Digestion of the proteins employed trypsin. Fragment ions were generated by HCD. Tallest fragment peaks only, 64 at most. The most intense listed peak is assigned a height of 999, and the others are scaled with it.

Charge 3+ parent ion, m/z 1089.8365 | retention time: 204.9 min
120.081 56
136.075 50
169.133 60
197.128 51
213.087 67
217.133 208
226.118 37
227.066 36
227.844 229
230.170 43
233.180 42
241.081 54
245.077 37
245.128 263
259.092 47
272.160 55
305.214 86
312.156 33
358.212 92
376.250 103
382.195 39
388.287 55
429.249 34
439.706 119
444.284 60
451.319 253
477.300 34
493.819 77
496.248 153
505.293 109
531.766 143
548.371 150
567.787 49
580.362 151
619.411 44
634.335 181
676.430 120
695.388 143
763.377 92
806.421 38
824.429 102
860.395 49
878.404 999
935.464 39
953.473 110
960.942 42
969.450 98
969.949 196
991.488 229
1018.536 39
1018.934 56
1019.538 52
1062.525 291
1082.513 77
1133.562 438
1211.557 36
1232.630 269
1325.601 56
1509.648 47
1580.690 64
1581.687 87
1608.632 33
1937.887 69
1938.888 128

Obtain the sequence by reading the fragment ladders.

Precursor m/z 1089.8365, charge 3+, neutral mass 3266.488 Da.

y ions in order from the C-terminus, measured from water plus a proton (19.018):
y1 451.319: +432.301 = K(+304.21)
y2 580.362: +129.043 = E
y3 695.388: +115.026 = D
y4 824.429: +129.041 = E
y5 953.473: +129.044 = E
y6 1082.513: +129.040 = E
y7 1211.557: +129.044 = E
y8 1325.601: +114.044 = N
From the last y ion to the whole peptide (MH+): 1941.89 = a gap that this step does not resolve

From a start of one proton (1.007), the b ions read from the N-terminal end:
b1 376.250: +375.243 = A with the terminal +304.21
b2 505.293: +129.043 = E
b3 634.335: +129.042 = E
b4 763.377: +129.042 = E
b5 878.404: +115.027 = D
b6 991.488: +113.084 = L/I
b7 1062.525: +71.037 = A
b8 1133.562: +71.037 = A
b9 1232.630: +99.068 = V

b 1232.630 plus y 1325.601 differs from the neutral mass plus two protons by 710.27 = a gap that this step does not resolve

Reading, N- to C-terminus: [TMTpro]-AEEEDLAAV<710.27>NEEEEDEK[TMTpro] (unresolved stretches are given as masses). Any L could be I.

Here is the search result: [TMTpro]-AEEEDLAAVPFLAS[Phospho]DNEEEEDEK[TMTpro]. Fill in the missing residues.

710.27 Da is PFLAS[Phospho]D, whose residues add up to 710.268.
The peptide's calculated mass is 3266.489 Da.

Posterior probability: 0.99
Identified fragments: y1 +K[TMTpro] = 451.32, y2 +E = 580.36, y3 +D = 695.39, y4 +E = 824.43, y5 +E = 953.47, y6 +E = 1082.51, y7 +E = 1211.56, y8 +N = 1325.60, b1 +[TMTpro]-A = 376.25, b2 +E = 505.29, b3 +E = 634.34, b4 +E = 763.38, b5 +D = 878.40, b6 +L = 991.49, b7 +A = 1062.53, b8 +A = 1133.56, b9 +V = 1232.63, y4-H2O = 806.42, y5-H2O = 935.46, y10-H3PO4 = 1509.65, y11-H3PO4 = 1580.69, y14-H3PO4 = 1937.89, y14-H3PO4 2+ = 969.45, b5-H2O = 860.40, a2 = 477.30, internal VP-CO = 169.13, internal VP = 197.13, internal PF-CO = 217.13, internal ED-H2O = 227.07, internal EE-H2O = 241.08, internal ED = 245.08, internal PF = 245.13, internal EE = 259.09, internal PFL = 358.21, internal PFLA = 429.25, imm F = 120.08, cleaved tag = 305.21, y14-H3PO4 2+ isotope = 969.95, y11-H3PO4 isotope = 1581.69, y14-H3PO4 isotope = 1938.89